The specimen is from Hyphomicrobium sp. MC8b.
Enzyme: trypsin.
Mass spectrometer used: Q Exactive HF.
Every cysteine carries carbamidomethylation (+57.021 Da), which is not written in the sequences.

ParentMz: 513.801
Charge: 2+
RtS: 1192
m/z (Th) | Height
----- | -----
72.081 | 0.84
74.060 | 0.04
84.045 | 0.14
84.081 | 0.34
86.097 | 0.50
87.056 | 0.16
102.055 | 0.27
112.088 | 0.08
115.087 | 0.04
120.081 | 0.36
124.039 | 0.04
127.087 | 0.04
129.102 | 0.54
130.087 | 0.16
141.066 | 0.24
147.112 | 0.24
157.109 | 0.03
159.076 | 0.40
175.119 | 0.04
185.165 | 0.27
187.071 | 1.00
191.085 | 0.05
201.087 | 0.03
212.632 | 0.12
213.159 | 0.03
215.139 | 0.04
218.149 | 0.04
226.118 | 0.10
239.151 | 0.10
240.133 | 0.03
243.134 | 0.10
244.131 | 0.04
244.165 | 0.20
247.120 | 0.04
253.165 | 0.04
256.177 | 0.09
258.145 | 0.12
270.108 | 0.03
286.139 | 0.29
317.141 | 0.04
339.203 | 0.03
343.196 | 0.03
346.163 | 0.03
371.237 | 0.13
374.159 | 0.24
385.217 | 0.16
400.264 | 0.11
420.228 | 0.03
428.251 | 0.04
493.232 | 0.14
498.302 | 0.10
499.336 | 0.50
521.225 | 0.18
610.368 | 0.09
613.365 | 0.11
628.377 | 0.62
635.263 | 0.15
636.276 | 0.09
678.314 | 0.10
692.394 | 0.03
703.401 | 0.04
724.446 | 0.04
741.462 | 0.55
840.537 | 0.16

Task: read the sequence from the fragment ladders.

Charge 2+ and m/z 513.801 put the neutral mass of the precursor at 1025.587 Da.

y series read C-terminus first; origin at water plus a proton (19.018):
y1 147.112: +128.094 = K
y2 244.165: +97.053 = P
y3 400.264: +156.099 = R
y4 499.336: +99.072 = V
y5 628.377: +129.041 = E
y6 741.462: +113.085 = L/I
y7 840.537: +99.075 = V
Difference between MH+ and the last y ion: 186.06 = a gap consistent with A + D, or E + G

We read the b series from the N-terminus, starting from a proton (1.007):
b? 187.071: +186.064 = a gap consistent with W, or A + D, or E + G
b? 286.139: +99.068 = V

Reading, N- to C-terminus: [gap 186.064]VLEVRPK (unresolved stretches are given as masses). L is written for L/I.

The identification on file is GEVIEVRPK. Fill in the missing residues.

Gap 186.064 -> GE (186.064)
Calculated mass 1025.587 Da; observed 1025.587 Da.

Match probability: 99%
Explained peaks: {"72.081": "immonium V", "84.045": "immonium E-H2O", "84.081": "immonium K-NH3", "86.097": "immonium L/I", "102.055": "immonium E", "112.088": "immonium R-NH3", "129.102": "y1-H2O", "130.087": "y1-NH3", "147.112": "y1", "159.076": "a2", "185.165": "int VI-CO", "187.071": "b2", "213.159": "int VI", "215.139": "int IE-CO", "243.134": "int IE", "244.165": "y2", "256.177": "int VR", "258.145": "a3", "286.139": "b3", "371.237": "y6 2+", "385.217": "int EVR", "400.264": "y3", "498.302": "int IEVR", "499.336": "y4", "610.368": "y5-H2O", "628.377": "y5", "741.462": "y6", "840.537": "y7"}